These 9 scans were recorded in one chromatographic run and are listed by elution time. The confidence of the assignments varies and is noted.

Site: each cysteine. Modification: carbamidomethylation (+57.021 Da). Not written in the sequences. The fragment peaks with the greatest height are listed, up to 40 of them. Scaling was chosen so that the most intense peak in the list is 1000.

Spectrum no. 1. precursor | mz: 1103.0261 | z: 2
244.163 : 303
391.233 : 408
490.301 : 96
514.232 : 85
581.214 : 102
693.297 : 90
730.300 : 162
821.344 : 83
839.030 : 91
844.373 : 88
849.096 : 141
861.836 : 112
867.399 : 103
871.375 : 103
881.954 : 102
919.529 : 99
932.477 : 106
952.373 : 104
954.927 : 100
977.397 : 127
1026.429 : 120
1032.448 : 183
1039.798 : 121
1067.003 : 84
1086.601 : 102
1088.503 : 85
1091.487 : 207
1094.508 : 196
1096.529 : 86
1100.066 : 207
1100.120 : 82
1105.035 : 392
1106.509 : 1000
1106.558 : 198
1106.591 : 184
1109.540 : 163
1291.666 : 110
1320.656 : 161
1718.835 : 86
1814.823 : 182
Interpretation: GAASEAQN(deam)GGAENQQSTIVFPK
Estimated probability: 0.75
Peaks accounted for: 244.16 [y2]; 391.23 [y3]; 490.30 [y4]; 919.53 [y8]; 1718.84 [y16]; 730.30 [b8]; 1814.82 [b19]; 1026.43 [b12-H2O]; 1094.51 [prec-NH3^2]

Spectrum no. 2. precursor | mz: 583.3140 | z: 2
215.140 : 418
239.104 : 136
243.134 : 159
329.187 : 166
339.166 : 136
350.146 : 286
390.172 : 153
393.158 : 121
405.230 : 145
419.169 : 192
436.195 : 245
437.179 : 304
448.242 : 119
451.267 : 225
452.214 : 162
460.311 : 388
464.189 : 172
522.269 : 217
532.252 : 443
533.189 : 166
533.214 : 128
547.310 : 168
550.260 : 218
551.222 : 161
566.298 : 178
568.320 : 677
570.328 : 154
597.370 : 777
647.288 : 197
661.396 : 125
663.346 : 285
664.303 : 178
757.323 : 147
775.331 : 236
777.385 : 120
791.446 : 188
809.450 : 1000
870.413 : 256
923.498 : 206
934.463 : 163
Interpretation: EINPDHSIIK
Estimated probability: 0.70
Peaks accounted for: 460.31 [y4]; 597.37 [y5]; 809.45 [y7]; 405.23 [y7^2]; 923.50 [y8]; 243.13 [b2]; 791.45 [y7-H2O]; 339.17 [b3-H2O]; 775.33 [b7-H2O]; 215.14 [a2]; 350.15 [internal PDH]; 437.18 [internal PDHS]; 451.27 [internal HSII]; 464.19 [internal NPDH]; 550.26 [internal PDHSI]; 663.35 [internal PDHSII]

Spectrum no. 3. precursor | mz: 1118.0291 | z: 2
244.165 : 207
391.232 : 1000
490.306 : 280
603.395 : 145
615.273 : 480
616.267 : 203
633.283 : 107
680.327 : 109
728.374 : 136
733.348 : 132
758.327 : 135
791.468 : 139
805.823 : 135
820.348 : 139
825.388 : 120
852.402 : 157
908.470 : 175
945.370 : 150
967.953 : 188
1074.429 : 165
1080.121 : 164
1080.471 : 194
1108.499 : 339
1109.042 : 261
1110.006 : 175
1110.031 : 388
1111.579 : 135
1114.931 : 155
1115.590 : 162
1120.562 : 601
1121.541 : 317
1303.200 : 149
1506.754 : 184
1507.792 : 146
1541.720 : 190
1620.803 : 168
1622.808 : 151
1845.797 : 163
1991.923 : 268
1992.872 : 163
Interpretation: GAATDAQNGGTEN(deam)QQSTIVFPK
Estimated probability: 0.60
Other contenders: GAATDAQNGGTENQQ(deam)STIVFPK [0.10]; GAATDAQN(deam)GGTENQQSTIVFPK [0.05]; GAATDAQNGGTENQ(deam)QSTIVFPK [0.05]
Peaks accounted for under the best match: 244.17 [y2]; 391.23 [y3]; 490.31 [y4]; 603.40 [y5]; 791.47 [y7]; 1506.75 [y14]; 1620.80 [y15]; 967.95 [y18^2]; 615.27 [b7]; 1991.92 [b20]; 1109.04 [prec-H2O^2]

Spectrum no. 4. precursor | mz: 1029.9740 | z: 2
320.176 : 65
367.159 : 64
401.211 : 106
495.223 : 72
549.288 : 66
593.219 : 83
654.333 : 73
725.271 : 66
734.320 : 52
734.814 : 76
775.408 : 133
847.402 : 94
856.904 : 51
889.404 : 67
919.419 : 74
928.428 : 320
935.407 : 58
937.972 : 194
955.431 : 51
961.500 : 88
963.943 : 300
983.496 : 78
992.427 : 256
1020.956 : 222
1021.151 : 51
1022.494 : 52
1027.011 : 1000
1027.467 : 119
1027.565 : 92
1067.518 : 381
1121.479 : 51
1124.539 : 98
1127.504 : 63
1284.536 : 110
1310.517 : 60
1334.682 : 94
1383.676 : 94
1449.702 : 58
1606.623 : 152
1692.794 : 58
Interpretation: YRVENLYEGPLDDQYAN
Estimated probability: 0.99
Peaks accounted for: 367.16 [y3]; 495.22 [y4]; 725.27 [y6]; 935.41 [y8]; 992.43 [y9]; 1121.48 [y10]; 1284.54 [y11]; 320.18 [b2]; 775.41 [b6]; 1067.52 [b8]; 1124.54 [b9]; 1334.68 [b11]; 1449.70 [b12]; 1692.79 [b14]; 928.43 [b15^2]; 963.94 [b16^2]; 593.22 [y5-NH3]; 919.42 [b15-H2O^2]; 955.43 [b16-NH3^2]; 1020.96 [prec-H2O^2]

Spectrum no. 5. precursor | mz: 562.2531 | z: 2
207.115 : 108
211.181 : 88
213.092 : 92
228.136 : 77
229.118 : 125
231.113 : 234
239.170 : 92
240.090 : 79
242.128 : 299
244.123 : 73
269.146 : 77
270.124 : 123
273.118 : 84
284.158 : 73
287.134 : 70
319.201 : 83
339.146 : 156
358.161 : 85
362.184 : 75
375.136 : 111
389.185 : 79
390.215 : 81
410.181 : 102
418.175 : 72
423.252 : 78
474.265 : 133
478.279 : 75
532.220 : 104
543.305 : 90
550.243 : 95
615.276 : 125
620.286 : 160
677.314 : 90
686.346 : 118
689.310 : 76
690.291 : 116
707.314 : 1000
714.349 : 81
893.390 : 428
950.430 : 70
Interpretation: (+26)-FGWSANMER
Estimated probability: 0.85
Peaks accounted for: 620.29 [y5]; 707.31 [y6]; 893.39 [y7]; 950.43 [y8]; 231.11 [b2]; 689.31 [b6]; 287.13 [y2-NH3]; 418.18 [y3-NH3]; 532.22 [y4-NH3]; 690.29 [y6-NH3]; 273.12 [internal SAN]; 375.14 [internal NME]

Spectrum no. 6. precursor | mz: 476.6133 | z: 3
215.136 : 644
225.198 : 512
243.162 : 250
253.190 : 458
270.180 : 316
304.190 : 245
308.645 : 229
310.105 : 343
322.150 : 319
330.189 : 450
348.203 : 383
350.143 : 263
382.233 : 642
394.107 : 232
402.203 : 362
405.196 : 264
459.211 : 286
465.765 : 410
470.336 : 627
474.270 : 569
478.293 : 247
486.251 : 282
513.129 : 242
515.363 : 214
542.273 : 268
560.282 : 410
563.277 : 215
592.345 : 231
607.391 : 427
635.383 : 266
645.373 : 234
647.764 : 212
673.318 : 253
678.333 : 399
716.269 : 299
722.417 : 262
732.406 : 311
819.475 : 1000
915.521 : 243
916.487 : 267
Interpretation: (+26)-ILEINPDHPIIK
Estimated probability: 0.80
Peaks accounted for: 470.34 [y4]; 607.39 [y5]; 722.42 [y6]; 819.48 [y7]; 253.19 [b2]; 382.23 [b3]; 916.49 [y8-NH3]; 225.20 [a2]; 348.20 [internal HPI]; 350.14 [internal PDH]; 560.28 [internal PDHPI]

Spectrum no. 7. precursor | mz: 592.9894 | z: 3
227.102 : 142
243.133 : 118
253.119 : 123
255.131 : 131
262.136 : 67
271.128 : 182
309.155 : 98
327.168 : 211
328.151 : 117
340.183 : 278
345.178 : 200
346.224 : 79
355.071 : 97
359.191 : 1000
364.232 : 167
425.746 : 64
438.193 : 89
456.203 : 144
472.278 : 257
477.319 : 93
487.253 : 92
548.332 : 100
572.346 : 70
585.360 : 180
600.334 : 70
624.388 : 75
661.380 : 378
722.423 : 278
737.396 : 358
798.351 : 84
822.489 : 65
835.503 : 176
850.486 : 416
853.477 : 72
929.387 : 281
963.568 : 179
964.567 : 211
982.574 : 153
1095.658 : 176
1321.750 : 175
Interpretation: (ac)-LDGQPELFIHIIPDK
Estimated probability: 0.85
Peaks accounted for: 262.14 [y2]; 359.19 [y3]; 472.28 [y4]; 585.36 [y5]; 722.42 [y6]; 835.50 [y7]; 982.57 [y8]; 1095.66 [y9]; 548.33 [y9^2]; 1321.75 [y11]; 661.38 [y11^2]; 271.13 [b2]; 328.15 [b3]; 456.20 [b4]; 964.57 [y8-H2O]; 253.12 [b2-H2O]; 438.19 [b4-H2O]; 243.13 [a2]; 227.10 [internal PE]; 364.23 [internal IHI]; 477.32 [internal IHII]; 487.25 [internal PELF]; 737.40 [internal PELFIH]

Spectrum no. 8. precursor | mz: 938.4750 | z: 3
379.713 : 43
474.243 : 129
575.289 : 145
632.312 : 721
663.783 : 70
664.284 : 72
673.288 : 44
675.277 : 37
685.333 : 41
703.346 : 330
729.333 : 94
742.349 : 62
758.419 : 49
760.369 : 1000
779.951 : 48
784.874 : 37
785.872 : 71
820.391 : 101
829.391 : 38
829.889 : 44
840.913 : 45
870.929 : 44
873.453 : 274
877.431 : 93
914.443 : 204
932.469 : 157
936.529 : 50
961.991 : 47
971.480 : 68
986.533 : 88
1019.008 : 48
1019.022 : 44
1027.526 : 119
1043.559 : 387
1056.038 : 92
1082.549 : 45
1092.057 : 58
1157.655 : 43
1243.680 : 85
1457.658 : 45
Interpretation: LSHDTDSEVAM(ox)AAIISLGLIGAGTNNAR
Estimated probability: 0.20
Other contenders: LSHDTDSEVAMSAIISLGLIGAGTNNAR [0.20]
Peaks accounted for under the best match: 474.24 [y4]; 575.29 [y5]; 632.31 [y6]; 703.35 [y7]; 760.37 [y8]; 873.45 [y9]; 986.53 [y10]; 1043.56 [y11]; 1243.68 [y13]; 1457.66 [b14]; 729.33 [b14^2]; 785.87 [b15^2]; 829.39 [b16^2]; 914.44 [b18^2]; 1027.53 [b20^2]; 1056.04 [b21^2]; 685.33 [y7-H2O]; 663.78 [b13-H2O^2]; 820.39 [b16-H2O^2]; 1082.55 [b22-H2O^2]; 932.47 [prec-H2O^3]; 664.28 [b13-H2O^2+i]; 829.89 [b16^2+i]

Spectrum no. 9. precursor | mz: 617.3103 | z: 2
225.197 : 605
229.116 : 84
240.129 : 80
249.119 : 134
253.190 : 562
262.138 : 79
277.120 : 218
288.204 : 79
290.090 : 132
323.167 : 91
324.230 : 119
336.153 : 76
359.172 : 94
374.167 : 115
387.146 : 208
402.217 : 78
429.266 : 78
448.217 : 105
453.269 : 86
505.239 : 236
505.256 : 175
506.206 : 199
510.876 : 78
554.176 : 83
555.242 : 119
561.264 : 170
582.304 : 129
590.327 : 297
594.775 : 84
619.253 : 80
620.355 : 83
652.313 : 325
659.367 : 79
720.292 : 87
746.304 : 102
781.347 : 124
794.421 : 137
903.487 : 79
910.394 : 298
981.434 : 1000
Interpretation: (+26)-ILAEEFGWDK
Estimated probability: 0.85
Peaks accounted for: 262.14 [y2]; 448.22 [y3]; 505.24 [y4]; 652.31 [y5]; 781.35 [y6]; 910.39 [y7]; 981.43 [y8]; 253.19 [b2]; 324.23 [b3]; 453.27 [b4]; 582.30 [b5]; 225.20 [a2]; 277.12 [internal EF]; 506.21 [internal FGWD]

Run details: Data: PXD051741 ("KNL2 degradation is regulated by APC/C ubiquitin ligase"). The material is from Arabidopsis thaliana. Sample details: extract: IgG bead affinity purification, in-gel tryptic digest. Protein cleavage by trypsin. Spectra from maXis.